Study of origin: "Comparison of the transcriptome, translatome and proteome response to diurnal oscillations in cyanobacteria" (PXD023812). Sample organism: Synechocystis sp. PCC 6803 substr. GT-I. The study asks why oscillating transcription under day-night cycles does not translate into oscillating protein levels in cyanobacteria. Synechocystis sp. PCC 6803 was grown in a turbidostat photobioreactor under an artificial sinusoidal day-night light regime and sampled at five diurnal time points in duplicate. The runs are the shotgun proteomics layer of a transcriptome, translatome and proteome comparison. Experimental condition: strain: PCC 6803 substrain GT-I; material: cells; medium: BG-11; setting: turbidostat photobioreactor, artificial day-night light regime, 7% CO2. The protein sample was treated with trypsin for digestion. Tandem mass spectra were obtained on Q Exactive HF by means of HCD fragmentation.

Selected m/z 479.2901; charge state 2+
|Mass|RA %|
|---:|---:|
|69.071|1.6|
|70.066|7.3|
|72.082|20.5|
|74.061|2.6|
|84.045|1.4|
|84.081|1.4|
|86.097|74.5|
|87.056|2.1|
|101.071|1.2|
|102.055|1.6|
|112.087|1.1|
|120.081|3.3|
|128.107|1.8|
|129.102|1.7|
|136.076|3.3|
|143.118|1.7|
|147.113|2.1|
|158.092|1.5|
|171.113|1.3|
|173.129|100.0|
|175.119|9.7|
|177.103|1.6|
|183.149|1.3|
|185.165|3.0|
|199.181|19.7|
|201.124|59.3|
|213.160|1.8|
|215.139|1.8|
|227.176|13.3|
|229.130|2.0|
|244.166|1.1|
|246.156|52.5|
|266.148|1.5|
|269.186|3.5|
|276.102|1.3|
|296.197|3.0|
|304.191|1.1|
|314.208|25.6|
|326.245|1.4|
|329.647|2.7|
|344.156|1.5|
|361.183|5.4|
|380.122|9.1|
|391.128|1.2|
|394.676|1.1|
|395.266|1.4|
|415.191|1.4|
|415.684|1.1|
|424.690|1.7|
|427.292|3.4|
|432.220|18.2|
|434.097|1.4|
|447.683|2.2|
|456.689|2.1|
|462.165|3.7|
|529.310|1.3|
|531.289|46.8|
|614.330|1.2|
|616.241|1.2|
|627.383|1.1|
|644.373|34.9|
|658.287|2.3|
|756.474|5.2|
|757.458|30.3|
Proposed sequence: SILLVADAR
Estimated confidence: 99%
Molecular formula: C42H76N12O13; Calculated monoisotopic mass: 956.5655 Da; Mass error: +0.2 ppm; Intensity explained: 87%; Backbone bonds with an ion: 7 of 8; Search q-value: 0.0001; Source protein: Sll1071 protein (sll1071, P73281); Residues: 106-114; Precursor neutral mass: 956.566 Da
Marked peaks:
* 72.082 = immonium V
* 86.097 = immonium L/I
* 112.087 = immonium R-NH3
* 143.118 = internal VA-CO
* 158.092 = y1-NH3
* 171.113 = internal VA
* 173.129 = a2
* 175.119 = y1
* 185.165 = internal LV-CO
* 199.181 = internal IL-CO
* 201.124 = b2
* 213.160 = internal LV
* 227.176 = internal IL
* 229.130 = y2-NH3
* 246.156 = y2
* 266.148 = y5++
* 296.197 = b3-H2O
* 314.208 = b3
* 326.245 = internal LLV
* 344.156 = y3-NH3
* 361.183 = y3
* 415.191 = y4-NH3
* 427.292 = b4
* 432.220 = y4
* 531.289 = y5
* 644.373 = y6
* 757.458 = y7